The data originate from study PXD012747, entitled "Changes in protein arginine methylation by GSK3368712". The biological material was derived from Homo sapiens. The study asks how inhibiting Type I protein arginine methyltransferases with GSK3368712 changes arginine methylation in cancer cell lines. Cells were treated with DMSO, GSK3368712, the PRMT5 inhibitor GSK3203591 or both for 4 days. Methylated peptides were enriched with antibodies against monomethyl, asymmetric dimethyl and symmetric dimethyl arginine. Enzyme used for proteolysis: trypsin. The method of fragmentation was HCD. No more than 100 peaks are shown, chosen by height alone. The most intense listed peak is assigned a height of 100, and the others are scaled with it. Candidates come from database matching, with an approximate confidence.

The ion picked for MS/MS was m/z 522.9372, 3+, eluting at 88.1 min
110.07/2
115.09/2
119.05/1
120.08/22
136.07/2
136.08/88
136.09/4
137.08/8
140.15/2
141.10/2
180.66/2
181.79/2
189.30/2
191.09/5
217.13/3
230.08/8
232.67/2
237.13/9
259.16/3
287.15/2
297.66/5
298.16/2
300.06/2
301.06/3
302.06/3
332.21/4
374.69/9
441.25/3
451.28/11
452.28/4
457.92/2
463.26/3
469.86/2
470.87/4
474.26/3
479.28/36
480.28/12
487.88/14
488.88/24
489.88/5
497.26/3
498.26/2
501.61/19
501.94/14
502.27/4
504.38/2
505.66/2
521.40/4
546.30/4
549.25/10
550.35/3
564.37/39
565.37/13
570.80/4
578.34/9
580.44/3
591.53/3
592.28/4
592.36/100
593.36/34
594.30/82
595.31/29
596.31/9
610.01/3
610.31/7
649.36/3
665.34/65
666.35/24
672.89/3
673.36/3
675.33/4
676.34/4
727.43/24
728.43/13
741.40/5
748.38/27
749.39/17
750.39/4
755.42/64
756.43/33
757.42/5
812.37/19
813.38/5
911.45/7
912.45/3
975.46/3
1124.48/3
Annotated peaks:
immonium F 120.08
immonium Y 136.08
immonium Y iso1 137.08
y4^2+ 297.66
y4^2+ iso1 298.16
b2 332.21
a3 451.28
a3 iso1 452.28
b3 479.28
b3 iso1 480.28
y3 497.26
p-CH4SO^3+ 501.61
p-CH4SO^3+ iso1 501.94
p-CH4SO^3+ iso2 502.27
a4 564.37
a4 iso1 565.37
b4 592.36
b4 iso1 593.36
y4 594.30
y4 iso1 595.31
y4 iso2 596.31
y5 665.34
y5 iso1 666.35
a5 727.43
y6-CH4SO 748.38
y6-CH4SO iso1 749.39
y6-CH4SO iso2 750.39
b5 755.42
b5 iso1 756.43
y6 812.37
y6 iso1 813.38
y7-CH4SO 911.45
y7-CH4SO iso1 912.45
y7 975.46
Putative IDs:
1. R[+28.0313]FFLYM[+15.9949]APR[+28.0313]YM, probable
Modifications: dimethylation on R1, oxidation on M6 and dimethylation on R9
Chemical formula: C76H111N17O15S2
Theoretical neutral mass: 1565.7887 Da
Error: +0.7 ppm
Explained intensity: 78%
Cleavages seen: 7 of 10
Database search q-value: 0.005
Protein's organism: Homo sapiens
Measured neutral mass: 1565.790 Da
Order taken from the database: R1-F2, R9-M11